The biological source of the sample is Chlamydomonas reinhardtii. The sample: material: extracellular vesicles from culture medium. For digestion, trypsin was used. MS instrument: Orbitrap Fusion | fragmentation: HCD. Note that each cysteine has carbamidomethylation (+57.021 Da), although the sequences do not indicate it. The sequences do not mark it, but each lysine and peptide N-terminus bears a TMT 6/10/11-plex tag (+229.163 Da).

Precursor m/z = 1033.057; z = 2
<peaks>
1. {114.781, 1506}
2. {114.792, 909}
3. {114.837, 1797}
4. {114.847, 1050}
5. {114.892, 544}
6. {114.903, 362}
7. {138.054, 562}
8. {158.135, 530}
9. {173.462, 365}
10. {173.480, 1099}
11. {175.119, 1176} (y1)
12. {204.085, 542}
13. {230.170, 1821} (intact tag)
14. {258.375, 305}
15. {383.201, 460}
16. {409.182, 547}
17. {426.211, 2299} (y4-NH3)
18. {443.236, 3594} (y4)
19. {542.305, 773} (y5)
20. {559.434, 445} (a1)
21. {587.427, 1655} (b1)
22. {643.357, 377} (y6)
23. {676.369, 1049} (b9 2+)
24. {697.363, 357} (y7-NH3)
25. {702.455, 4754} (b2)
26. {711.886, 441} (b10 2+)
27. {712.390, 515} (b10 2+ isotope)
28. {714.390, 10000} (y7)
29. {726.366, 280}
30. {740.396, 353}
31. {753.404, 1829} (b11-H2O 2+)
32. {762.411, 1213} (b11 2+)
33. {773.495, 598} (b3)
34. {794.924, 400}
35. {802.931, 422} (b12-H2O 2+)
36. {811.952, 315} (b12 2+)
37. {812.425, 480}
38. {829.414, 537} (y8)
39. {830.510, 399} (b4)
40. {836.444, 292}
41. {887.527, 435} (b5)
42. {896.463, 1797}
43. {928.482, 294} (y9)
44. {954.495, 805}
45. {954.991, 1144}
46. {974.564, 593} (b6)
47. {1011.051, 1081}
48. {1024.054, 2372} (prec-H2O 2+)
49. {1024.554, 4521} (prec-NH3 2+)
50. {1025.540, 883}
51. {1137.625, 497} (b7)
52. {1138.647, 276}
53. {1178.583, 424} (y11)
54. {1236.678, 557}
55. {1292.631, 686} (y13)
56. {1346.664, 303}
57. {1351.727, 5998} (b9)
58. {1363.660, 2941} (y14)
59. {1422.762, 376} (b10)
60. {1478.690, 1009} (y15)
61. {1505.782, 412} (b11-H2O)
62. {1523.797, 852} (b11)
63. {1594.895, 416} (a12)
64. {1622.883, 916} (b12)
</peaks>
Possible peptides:
* KDAGGSYVDATVPGNR [99%]
PTMs: only the fixed ones | Elemental formula: C83[13C]8H147N23[15N]2O29 | Calculated monoisotopic mass: 2064.1006 Da | Neutral mass: 2064.099 Da